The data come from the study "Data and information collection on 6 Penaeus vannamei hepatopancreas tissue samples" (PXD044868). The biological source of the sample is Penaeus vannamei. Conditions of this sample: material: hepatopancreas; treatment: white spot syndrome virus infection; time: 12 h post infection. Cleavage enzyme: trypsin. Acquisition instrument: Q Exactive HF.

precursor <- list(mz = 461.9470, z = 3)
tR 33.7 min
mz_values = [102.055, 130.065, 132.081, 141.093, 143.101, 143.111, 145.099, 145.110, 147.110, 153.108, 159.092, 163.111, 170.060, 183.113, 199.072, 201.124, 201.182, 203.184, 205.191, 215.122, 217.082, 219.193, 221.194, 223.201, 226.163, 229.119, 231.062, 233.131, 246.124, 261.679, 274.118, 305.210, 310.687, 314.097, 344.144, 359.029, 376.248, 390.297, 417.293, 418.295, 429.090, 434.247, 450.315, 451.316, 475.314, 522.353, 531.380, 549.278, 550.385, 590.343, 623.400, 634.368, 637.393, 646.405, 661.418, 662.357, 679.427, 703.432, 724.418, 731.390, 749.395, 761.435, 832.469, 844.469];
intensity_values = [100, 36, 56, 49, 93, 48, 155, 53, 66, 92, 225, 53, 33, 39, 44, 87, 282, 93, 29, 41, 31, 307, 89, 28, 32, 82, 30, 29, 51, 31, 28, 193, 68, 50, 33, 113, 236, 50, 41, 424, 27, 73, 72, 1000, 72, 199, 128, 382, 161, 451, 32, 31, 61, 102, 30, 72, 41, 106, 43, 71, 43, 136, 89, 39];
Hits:
1. [iTRAQ8plex]-LLDDTAK[iTRAQ8plex]	0.98
Modified residues: an iTRAQ 8-plex tag on the N-terminus and an iTRAQ 8-plex tag on K7; Formula: C47[13C]14H106N14[15N]2O19; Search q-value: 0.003
Annotated peaks: 451.32 y1 | 226.16 y1^2+ | 522.35 y2 | 261.68 y2^2+ | 623.40 y3 | 418.30 b1 | 531.38 b2 | 646.41 b3 | 761.44 b4 | 844.47 b5-H2O | 390.30 a1 | 344.14 internal LDD | 305.21 tag ion